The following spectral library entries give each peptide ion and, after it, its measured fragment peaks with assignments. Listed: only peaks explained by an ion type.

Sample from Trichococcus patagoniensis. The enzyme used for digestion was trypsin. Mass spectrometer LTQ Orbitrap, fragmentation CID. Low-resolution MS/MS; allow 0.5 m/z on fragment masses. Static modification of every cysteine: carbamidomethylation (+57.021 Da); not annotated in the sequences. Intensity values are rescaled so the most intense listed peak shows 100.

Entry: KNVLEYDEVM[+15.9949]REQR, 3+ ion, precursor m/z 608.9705
848.96, 100% y13++
742.36, 23% y11++
791.82, 23% y12++
482.35, 23% y7++
761.84, 19% b12++
816.75, 18% b13-H2O++
303.32, 8% y2
685.72, 8% y10++
621.20, 6% y9++
417.82, 4% y6++
839.90, 3% y13-H2O++
325.25, 3% b3-NH3
825.93, 2% b13++
Est. probability: 99%